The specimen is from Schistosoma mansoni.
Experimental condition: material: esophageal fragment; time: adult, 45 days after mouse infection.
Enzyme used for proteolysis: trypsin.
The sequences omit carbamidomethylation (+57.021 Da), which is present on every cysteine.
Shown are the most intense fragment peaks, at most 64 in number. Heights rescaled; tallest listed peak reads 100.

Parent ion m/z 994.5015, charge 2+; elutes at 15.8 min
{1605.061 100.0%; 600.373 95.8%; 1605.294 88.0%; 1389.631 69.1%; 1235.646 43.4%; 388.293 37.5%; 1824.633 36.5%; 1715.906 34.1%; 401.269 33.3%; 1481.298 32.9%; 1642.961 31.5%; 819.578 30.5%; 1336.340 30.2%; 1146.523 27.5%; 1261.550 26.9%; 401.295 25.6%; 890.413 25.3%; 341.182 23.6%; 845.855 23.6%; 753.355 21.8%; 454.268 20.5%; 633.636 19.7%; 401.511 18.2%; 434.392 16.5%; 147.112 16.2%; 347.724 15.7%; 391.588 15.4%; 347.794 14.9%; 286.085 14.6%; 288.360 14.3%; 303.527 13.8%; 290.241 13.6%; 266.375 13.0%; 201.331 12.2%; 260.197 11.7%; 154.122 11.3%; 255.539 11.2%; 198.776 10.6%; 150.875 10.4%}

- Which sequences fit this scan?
  DKPSSTHHQQNQPDKLK - secure

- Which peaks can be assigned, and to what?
  147.112 y1
260.197 y2
341.182 b3
388.293 y3
454.268 internal PDKL
600.373 y5
753.355 b7
890.413 b8
1146.523 b10
1235.646 y10

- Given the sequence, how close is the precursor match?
  The m/z should be 994.5009 in theory, so the error is +0.7 ppm.

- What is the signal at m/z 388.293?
  It is y3 at m/z 388.293: the last 3 residues (KLK), charge 1+.